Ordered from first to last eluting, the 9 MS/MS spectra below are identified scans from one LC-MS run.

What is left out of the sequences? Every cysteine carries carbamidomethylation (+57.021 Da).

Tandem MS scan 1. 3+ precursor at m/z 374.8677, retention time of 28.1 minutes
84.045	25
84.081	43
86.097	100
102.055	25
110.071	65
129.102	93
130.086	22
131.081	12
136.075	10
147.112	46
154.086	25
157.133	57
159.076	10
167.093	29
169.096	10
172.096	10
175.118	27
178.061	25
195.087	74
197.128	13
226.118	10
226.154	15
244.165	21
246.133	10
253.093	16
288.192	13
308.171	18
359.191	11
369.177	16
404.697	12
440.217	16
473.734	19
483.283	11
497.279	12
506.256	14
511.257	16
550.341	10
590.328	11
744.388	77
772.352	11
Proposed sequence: RPDAAEPAAPK
P(correct): 0.99
Mods: none
Error: -1.5 ppm
Matched intensity: 34%
Interpreted peaks:
84.045	25	Imm-E-H2O
84.081	43	Imm-K-NH3
86.097	100	unassigned
102.055	25	Imm-E
110.071	65	unassigned
129.102	93	y1-H2O
130.086	22	y1-NH3
131.081	12	unassigned
136.075	10	unassigned
147.112	46	y1
154.086	25	unassigned
157.133	57	unassigned
159.076	10	unassigned
167.093	29	unassigned
169.096	10	unassigned
172.096	10	unassigned
175.118	27	unassigned
178.061	25	unassigned
195.087	74	unassigned
197.128	13	unassigned
226.118	10	unassigned
226.154	15	y2-H2O
244.165	21	y2
246.133	10	unassigned
253.093	16	unassigned
288.192	13	unassigned
308.171	18	unassigned
359.191	11	unassigned
369.177	16	b7^2
404.697	12	b8^2
440.217	16	b4
473.734	19	unassigned
483.283	11	y5
497.279	12	unassigned
506.256	14	unassigned
511.257	16	b5
550.341	10	unassigned
590.328	11	unassigned
744.388	77	unassigned
772.352	11	unassigned

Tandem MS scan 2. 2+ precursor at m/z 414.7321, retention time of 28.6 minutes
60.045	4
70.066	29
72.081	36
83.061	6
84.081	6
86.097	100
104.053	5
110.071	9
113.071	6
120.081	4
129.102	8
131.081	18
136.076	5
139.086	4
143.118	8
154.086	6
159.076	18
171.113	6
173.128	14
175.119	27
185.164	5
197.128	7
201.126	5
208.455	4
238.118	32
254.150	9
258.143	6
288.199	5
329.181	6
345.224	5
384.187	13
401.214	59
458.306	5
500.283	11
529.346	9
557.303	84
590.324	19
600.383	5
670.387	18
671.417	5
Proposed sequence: ASLGVPER
P(correct): 0.99
Mods: none
Error: -0.6 ppm
Matched intensity: 73%
Interpreted peaks:
60.045	4	Imm-S
70.066	29	Imm-P
72.081	36	Imm-V
83.061	6	unassigned
84.081	6	unassigned
86.097	100	Imm-L/I
104.053	5	unassigned
110.071	9	unassigned
113.071	6	unassigned
120.081	4	unassigned
129.102	8	unassigned
131.081	18	a2
136.076	5	unassigned
139.086	4	unassigned
143.118	8	internal LG-CO
154.086	6	unassigned
159.076	18	b2
171.113	6	internal LG
173.128	14	unassigned
175.119	27	y1
185.164	5	unassigned
197.128	7	internal VP
201.126	5	unassigned
208.455	4	unassigned
238.118	32	unassigned
254.150	9	b3-H2O
258.143	6	internal SLG
288.199	5	unassigned
329.181	6	b4
345.224	5	unassigned
384.187	13	y3-NH3
401.214	59	y3
458.306	5	unassigned
500.283	11	y4
529.346	9	unassigned
557.303	84	y5
590.324	19	unassigned
600.383	5	unassigned
670.387	18	y6
671.417	5	unassigned

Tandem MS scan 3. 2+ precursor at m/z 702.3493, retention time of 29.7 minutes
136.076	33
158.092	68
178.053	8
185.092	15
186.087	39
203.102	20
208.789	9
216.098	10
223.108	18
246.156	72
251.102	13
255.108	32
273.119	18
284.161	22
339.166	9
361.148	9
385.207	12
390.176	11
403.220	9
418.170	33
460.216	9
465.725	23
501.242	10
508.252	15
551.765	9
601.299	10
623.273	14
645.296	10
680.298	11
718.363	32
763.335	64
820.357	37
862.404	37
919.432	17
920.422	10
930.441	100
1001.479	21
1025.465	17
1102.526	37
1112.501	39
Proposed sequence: TTVTAPDHTFTGR
P(correct): 0.90
Mods: none
Error: -0.0 ppm
Matched intensity: 39%
Interpreted peaks:
136.076	33	unassigned
158.092	68	y1-NH3
178.053	8	unassigned
185.092	15	b2-H2O
186.087	39	unassigned
203.102	20	b2
208.789	9	unassigned
216.098	10	unassigned
223.108	18	unassigned
246.156	72	unassigned
251.102	13	unassigned
255.108	32	unassigned
273.119	18	unassigned
284.161	22	b3-H2O
339.166	9	unassigned
361.148	9	unassigned
385.207	12	b4-H2O
390.176	11	unassigned
403.220	9	b4
418.170	33	unassigned
460.216	9	unassigned
465.725	23	y8^2
501.242	10	y9^2
508.252	15	unassigned
551.765	9	y10^2
601.299	10	y11^2
623.273	14	unassigned
645.296	10	unassigned
680.298	11	unassigned
718.363	32	y6
763.335	64	unassigned
820.357	37	unassigned
862.404	37	unassigned
919.432	17	unassigned
920.422	10	unassigned
930.441	100	y8
1001.479	21	y9
1025.465	17	unassigned
1102.526	37	y10
1112.501	39	unassigned

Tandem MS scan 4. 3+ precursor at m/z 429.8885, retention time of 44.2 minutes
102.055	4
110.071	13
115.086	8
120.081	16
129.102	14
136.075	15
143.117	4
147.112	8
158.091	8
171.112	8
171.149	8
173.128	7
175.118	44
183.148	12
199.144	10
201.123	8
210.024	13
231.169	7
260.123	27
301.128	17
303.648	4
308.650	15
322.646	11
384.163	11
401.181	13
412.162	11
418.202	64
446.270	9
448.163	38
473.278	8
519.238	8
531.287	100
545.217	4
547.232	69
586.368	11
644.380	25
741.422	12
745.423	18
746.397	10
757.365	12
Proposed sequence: YHM[Oxidation]VPLLNER
P(correct): 0.99
Mods: oxidation on M3
Error: -0.4 ppm
Matched intensity: 62%
Interpreted peaks:
102.055	4	Imm-E
110.071	13	Imm-H
115.086	8	unassigned
120.081	16	unassigned
129.102	14	unassigned
136.075	15	Imm-Y
143.117	4	unassigned
147.112	8	unassigned
158.091	8	y1-NH3
171.112	8	unassigned
171.149	8	unassigned
173.128	7	unassigned
175.118	44	y1
183.148	12	unassigned
199.144	10	unassigned
201.123	8	unassigned
210.024	13	unassigned
231.169	7	unassigned
260.123	27	unassigned
301.128	17	b2
303.648	4	unassigned
308.650	15	unassigned
322.646	11	b5^2
384.163	11	b3-CH4SO
401.181	13	y3-NH3
412.162	11	unassigned
418.202	64	y3
446.270	9	unassigned
448.163	38	b3
473.278	8	unassigned
519.238	8	a4
531.287	100	y4
545.217	4	unassigned
547.232	69	b4
586.368	11	unassigned
644.380	25	unassigned
741.422	12	y6
745.423	18	unassigned
746.397	10	unassigned
757.365	12	b6

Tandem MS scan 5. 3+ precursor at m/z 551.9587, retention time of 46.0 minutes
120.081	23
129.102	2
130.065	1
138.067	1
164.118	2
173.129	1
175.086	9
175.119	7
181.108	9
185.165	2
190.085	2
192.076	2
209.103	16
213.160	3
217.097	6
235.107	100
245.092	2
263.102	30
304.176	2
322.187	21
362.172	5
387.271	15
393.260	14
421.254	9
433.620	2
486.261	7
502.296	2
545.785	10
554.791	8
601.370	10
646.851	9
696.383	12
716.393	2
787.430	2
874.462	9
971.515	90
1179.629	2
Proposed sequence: DFVLAHPSADVDVLR
P(correct): 0.99
Mods: none
Error: +1.2 ppm
Matched intensity: 90%
Interpreted peaks:
120.081	23	Imm-F
129.102	2	unassigned
130.065	1	unassigned
138.067	1	unassigned
164.118	2	unassigned
173.129	1	unassigned
175.086	9	unassigned
175.119	7	y1
181.108	9	internal AH-CO
185.165	2	internal VL-CO
190.085	2	unassigned
192.076	2	unassigned
209.103	16	internal AH
213.160	3	internal VL
217.097	6	unassigned
235.107	100	a2
245.092	2	b2-H2O
263.102	30	b2
304.176	2	unassigned
322.187	21	internal LAH
362.172	5	b3
387.271	15	y3
393.260	14	unassigned
421.254	9	internal VLAH
433.620	2	unassigned
486.261	7	y9^2
502.296	2	y4
545.785	10	y10-H2O^2
554.791	8	y10^2
601.370	10	y5
646.851	9	y12^2
696.383	12	y13^2
716.393	2	y6
787.430	2	y7
874.462	9	y8
971.515	90	y9
1179.629	2	unassigned

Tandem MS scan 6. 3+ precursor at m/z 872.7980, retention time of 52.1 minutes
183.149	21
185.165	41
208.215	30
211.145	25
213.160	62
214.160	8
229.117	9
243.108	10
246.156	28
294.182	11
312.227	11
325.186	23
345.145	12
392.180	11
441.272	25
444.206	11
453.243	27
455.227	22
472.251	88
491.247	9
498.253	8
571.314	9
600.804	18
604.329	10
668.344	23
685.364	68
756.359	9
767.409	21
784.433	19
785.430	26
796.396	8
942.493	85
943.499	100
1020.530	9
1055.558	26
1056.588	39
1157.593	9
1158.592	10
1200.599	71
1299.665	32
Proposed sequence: IVVEYYGSPTPLNQLASVNVPEAR
P(correct): 0.90
Mods: none
Error: +4.8 ppm
Matched intensity: 69%
Interpreted peaks:
183.149	21	internal PL-CO
185.165	41	a2
208.215	30	unassigned
211.145	25	internal PL
213.160	62	b2
214.160	8	unassigned
229.117	9	internal VE
243.108	10	internal NQ
246.156	28	y2
294.182	11	unassigned
312.227	11	b3
325.186	23	internal PLN
345.145	12	unassigned
392.180	11	internal VEY
441.272	25	b4
444.206	11	unassigned
453.243	27	internal PLNQ
455.227	22	y4-NH3
472.251	88	y4
491.247	9	internal VVEY
498.253	8	unassigned
571.314	9	y5
600.804	18	unassigned
604.329	10	b5
668.344	23	y6-NH3
685.364	68	y6
756.359	9	unassigned
767.409	21	b6
784.433	19	y7
785.430	26	unassigned
796.396	8	unassigned
942.493	85	y9
943.499	100	y9 M+1
1020.530	9	unassigned
1055.558	26	unassigned
1056.588	39	unassigned
1157.593	9	unassigned
1158.592	10	unassigned
1200.599	71	unassigned
1299.665	32	unassigned

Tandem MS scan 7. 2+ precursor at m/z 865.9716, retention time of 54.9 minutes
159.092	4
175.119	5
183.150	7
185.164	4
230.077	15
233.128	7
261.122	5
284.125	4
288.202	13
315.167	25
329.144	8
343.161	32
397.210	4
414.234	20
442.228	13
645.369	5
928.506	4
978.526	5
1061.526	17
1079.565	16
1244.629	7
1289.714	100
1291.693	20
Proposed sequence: GGDLVPLTATEFELLR
P(correct): 0.90
Mods: none
Error: +2.1 ppm
Matched intensity: 72%
Interpreted peaks:
159.092	4	unassigned
175.119	5	y1
183.150	7	unassigned
185.164	4	unassigned
230.077	15	b3
233.128	7	unassigned
261.122	5	unassigned
284.125	4	unassigned
288.202	13	y2
315.167	25	a4
329.144	8	unassigned
343.161	32	b4
397.210	4	unassigned
414.234	20	a5
442.228	13	b5
645.369	5	unassigned
928.506	4	unassigned
978.526	5	y8
1061.526	17	unassigned
1079.565	16	y9
1244.629	7	unassigned
1289.714	100	y11
1291.693	20	unassigned

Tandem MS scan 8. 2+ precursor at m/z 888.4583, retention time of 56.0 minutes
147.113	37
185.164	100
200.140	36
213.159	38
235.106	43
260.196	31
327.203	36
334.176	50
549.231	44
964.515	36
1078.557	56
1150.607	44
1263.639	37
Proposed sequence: LVGDQNANSGWQVFIK
P(correct): 0.90
Mods: none
Error: +1.0 ppm
Matched intensity: 57%
Interpreted peaks:
147.113	37	y1
185.164	100	a2
200.140	36	unassigned
213.159	38	b2
235.106	43	unassigned
260.196	31	y2
327.203	36	unassigned
334.176	50	unassigned
549.231	44	unassigned
964.515	36	y8
1078.557	56	y9
1150.607	44	unassigned
1263.639	37	y11

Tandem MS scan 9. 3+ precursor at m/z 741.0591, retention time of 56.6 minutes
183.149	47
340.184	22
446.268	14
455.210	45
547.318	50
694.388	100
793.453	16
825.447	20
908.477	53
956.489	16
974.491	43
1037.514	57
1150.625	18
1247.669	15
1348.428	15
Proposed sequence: ELDKPFLMPIEDVFTITGR
P(correct): 0.90
Mods: none
Error: +2.4 ppm
Matched intensity: 88%
Interpreted peaks:
183.149	47	unassigned
340.184	22	internal PIE
446.268	14	y4
455.210	45	internal PIED
547.318	50	y5
694.388	100	y6
793.453	16	y7
825.447	20	b7-H2O
908.477	53	y8
956.489	16	b8-H2O
974.491	43	b8
1037.514	57	y9
1150.625	18	y10
1247.669	15	y11
1348.428	15	unassigned

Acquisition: Organism(s): Amycolatopsis mediterranei S699. Cells lysed in SDS/DTT buffer with heat-freeze cycles and bead beating, acetone/TCA precipitation, trypsin digestion (in-solution or in-gel), nanoLC C18 reversed-phase with data-dependent MS/MS on an Orbitrap. Conditions of this sample: material: cells. The sample was digested using trypsin. Run on Q Exactive.